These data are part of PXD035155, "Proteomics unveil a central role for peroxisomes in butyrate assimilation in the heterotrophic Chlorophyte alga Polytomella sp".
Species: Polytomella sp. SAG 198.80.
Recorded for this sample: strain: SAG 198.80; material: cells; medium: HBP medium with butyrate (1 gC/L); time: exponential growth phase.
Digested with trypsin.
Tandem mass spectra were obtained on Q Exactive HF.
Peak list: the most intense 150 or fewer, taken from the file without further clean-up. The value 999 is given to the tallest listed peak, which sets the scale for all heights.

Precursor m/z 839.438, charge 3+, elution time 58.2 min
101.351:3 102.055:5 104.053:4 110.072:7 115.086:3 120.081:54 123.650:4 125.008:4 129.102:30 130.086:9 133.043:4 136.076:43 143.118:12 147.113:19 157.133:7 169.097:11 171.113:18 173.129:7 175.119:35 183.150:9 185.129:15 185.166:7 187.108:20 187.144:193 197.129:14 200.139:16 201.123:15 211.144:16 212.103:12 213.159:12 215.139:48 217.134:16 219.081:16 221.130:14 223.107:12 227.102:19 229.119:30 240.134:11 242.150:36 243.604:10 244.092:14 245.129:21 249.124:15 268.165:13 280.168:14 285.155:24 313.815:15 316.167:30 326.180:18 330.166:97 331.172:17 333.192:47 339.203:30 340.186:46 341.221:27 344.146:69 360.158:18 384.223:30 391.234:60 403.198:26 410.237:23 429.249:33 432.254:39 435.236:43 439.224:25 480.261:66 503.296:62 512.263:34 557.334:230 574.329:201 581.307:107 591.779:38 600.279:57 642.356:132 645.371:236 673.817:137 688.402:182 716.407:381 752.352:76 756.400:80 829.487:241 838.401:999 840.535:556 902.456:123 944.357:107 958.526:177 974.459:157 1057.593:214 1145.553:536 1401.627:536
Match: VAAAAAGEGEKEDFLVELAAAAASVR (prob. 99%)
Monoisotopic mass: 2515.2918 Da
Backbone bonds with an ion: 14 of 25
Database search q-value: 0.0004
Observed mass: 2515.292 Da
Order not fixed by the main ion series: V1-A2, A6-D13, A23-V25
Marked peaks: 102.055 -> immonium E | 120.081 -> immonium F | 143.118 -> a2 | 171.113 -> b2 | 175.119 -> y1 | 242.150 -> b3 | 244.092 -> internal GEG | 285.155 -> internal AAAA | 384.223 -> b5 | 432.254 -> y4 | 503.296 -> y5 | 574.329 -> y6 | 591.779 -> b13-NH3 2+ | 600.279 -> b13 2+ | 645.371 -> y7 | 673.817 -> b14 2+ | 716.407 -> y8 | 829.487 -> y9 | 958.526 -> y10 | 1057.593 -> y11
Probable second peptide in the scan: TLDMLDDLAKAEGGEDYVTFWK, 3+, precursor 839.73. Ions: 147.113 -> y1 | 215.139 -> b2 | 330.166 -> b3 | 333.192 -> y2 | 480.261 -> y3 | 581.307 -> y4 | 1401.627 -> y12